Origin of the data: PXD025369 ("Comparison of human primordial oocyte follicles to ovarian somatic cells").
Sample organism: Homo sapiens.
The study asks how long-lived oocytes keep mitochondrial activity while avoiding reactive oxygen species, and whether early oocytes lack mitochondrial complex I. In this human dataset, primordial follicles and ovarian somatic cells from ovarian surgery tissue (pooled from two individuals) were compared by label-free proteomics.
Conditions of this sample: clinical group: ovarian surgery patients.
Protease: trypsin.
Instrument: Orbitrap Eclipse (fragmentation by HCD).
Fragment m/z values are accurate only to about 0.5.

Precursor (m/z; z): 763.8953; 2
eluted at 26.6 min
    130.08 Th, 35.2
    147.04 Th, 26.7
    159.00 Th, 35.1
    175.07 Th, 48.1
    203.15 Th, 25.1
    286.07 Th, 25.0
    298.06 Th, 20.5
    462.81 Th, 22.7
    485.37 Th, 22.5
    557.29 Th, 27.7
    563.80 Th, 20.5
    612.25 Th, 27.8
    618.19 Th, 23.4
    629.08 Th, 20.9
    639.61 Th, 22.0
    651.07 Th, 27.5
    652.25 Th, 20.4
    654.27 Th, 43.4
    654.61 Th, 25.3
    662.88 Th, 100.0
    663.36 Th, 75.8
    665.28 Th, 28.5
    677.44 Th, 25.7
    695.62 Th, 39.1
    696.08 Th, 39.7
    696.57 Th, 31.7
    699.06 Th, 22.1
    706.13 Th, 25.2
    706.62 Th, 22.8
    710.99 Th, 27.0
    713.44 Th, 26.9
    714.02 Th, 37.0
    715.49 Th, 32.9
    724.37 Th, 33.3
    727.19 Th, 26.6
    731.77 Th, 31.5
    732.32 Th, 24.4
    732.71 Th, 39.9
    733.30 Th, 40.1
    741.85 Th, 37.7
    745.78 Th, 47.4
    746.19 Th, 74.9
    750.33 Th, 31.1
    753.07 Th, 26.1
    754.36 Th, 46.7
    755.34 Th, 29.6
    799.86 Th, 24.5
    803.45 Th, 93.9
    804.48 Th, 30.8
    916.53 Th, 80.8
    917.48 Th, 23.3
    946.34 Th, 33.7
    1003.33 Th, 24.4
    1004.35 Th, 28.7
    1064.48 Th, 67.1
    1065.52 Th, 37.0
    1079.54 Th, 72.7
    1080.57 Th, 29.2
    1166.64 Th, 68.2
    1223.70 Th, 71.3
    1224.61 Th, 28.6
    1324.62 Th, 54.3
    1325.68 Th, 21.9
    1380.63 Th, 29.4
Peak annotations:
- y_1, 147.04
- a_2, 175.07
- b_2, 203.15
- b_3-H2O, 286.07
- y_11^2, 612.25
- y_12^2, 662.88
- y_13^2, 713.44
- b_7, 724.37
- y_6, 732.32
- y_7, 803.45
- y_7 13C, 804.48
- y_8, 916.53
- y_8 13C, 917.48
- y_9, 1079.54
- y_9 13C, 1080.57
- y_10, 1166.64
- y_11, 1223.70
- y_11 13C, 1224.61
- y_12, 1324.62
- y_12 13C, 1325.68
- b_13, 1380.63
Interpretation: TTTGSYIANRVTDK
Chance of being right: 0.99
Elemental formula: C64H107N19O24
Monoisotopic mass: 1525.7736 Da
Error: +1.6 ppm
Explained intensity: 40%
Backbone bonds with an ion: 9 of 13
Taxon: Homo sapiens
Order not shown by the fragments: N9-D13